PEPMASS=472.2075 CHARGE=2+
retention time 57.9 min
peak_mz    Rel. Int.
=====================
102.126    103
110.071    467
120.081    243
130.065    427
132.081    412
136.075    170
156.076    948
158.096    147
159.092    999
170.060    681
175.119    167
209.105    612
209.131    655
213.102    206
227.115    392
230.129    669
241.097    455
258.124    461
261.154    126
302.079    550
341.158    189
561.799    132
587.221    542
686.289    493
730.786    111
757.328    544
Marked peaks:
110.07 immonium H
156.08 y1
159.09 immonium W
227.12 y2
230.13 a2
258.12 b2
341.16 y3
587.22 y5
686.29 y6
757.33 y7
Suggested sequence: WAVDMNAH
Posterior probability: 99%
Alternative assignments: n/a
Matched intensity: 52%; Specificity: one end was not made by the enzyme; Order taken from the database: D4-M5

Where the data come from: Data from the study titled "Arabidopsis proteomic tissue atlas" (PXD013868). Sample species: Arabidopsis thaliana. Sample details: strain: Columbia-0; genotype: wild type. Digestion enzyme: trypsin. The peptide ions were fragmented by HCD; the mass spectrometer was Q Exactive HF.